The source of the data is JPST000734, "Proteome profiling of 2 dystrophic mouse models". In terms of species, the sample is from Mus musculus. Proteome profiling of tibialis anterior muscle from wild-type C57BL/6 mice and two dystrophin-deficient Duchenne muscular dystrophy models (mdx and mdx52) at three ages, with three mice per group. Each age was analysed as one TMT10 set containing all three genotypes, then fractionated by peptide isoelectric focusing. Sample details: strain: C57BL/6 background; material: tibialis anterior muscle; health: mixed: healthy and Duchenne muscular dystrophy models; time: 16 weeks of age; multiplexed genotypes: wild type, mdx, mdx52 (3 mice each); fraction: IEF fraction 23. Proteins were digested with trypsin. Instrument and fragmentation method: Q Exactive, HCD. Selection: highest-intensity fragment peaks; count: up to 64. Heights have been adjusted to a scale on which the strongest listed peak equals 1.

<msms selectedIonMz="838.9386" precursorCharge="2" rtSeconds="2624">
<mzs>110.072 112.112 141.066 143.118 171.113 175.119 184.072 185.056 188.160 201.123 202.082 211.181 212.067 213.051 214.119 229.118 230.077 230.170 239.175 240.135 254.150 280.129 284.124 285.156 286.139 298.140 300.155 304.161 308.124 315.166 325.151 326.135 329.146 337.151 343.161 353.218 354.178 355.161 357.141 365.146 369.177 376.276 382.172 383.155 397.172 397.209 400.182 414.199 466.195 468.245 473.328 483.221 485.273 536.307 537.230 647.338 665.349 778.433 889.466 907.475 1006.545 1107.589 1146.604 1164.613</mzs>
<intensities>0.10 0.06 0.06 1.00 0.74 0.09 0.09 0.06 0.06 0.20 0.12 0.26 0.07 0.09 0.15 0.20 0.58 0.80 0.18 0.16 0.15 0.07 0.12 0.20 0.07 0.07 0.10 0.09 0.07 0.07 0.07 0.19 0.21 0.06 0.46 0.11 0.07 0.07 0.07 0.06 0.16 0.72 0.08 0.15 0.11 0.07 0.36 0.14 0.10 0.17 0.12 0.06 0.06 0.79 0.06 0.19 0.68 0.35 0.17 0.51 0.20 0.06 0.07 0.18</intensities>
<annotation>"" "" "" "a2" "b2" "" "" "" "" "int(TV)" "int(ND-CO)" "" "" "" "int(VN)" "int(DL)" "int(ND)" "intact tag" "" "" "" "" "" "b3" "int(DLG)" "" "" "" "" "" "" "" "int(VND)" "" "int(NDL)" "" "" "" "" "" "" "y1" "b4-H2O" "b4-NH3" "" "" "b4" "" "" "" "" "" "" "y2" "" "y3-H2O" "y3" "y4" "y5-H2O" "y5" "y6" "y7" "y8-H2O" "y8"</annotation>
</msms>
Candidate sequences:
1) AVNDLGTVEIEC[Carbamidomethyl]K[TMT6plex] (99%)
Formula: C68[13C]4H122N17[15N]O25S
Monoisotopic mass: 1675.8654 Da
Mass error: -1.6 ppm
Matched intensity: 71%
Cleavages seen: 11 of 12
Measured neutral mass: 1675.863 Da
Order not fixed by the main ion series: A1-V2